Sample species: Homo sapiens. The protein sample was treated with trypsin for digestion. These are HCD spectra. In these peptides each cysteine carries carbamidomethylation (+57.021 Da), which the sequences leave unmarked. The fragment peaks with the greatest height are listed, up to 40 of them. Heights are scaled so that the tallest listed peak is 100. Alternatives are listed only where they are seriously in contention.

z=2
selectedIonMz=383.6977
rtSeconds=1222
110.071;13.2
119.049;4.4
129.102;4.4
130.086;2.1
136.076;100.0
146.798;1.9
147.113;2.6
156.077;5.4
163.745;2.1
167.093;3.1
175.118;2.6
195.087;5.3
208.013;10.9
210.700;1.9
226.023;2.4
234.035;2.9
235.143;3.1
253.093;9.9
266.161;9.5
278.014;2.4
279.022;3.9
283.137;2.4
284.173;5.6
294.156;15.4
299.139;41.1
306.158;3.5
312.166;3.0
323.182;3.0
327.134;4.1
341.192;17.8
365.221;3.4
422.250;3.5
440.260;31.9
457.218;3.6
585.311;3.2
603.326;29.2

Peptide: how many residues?
Residues: 6.

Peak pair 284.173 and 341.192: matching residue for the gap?
A residue mass of 57.021, that of glycine (G), matches the observed gap of 57.019.

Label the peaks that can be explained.
y1+ +K 147.113
y2+ +H 284.173
y3+ +G 341.192
y4+ +V 440.260
y5+ +Y 603.326
b2+ +YY 327.134
y1-H2O+ 129.102
y1-NH3+ 130.086
y2-H2O+ 266.161
y3-H2O+ 323.182
y4-H2O+ 422.250
a2+ 299.139
internal-GH-CO 167.093
internal-GH 195.087
internal-VGH 294.156
internal-YVGH 457.218
imm. H 110.071
imm. Y 136.076

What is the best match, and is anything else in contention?
YYVGHK (prob. 99%)

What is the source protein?
Protein mago nashi homolog 2 (MAGOHB, Q96A72), residues 11 to 16; it is shared, with other genes numbering 1.